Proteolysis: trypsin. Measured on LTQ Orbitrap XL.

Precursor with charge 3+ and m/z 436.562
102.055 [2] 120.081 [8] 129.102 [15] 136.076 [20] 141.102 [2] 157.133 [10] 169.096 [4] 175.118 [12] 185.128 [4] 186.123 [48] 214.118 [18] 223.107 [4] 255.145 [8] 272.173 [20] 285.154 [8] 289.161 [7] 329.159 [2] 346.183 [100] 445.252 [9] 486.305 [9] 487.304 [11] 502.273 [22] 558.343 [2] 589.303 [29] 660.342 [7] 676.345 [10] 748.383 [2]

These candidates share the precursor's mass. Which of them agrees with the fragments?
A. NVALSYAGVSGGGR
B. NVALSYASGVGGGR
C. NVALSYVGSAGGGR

B, that is, NVALSYASGVGGGR. Series b and y, matched ions: 7 for A, 9 for B and 6 for C.

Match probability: 0.99
Labelled peaks: 136.076 immonium Y | 157.133 AL-CO internal | 175.118 y1 | 185.128 AL internal | 186.123 a2 | 214.118 b2 | 285.154 b3 | 289.161 y3 | 329.159 y4-NH3 | 346.183 y4 | 445.252 y5 | 502.273 y6 | 589.303 y7 | 660.342 y8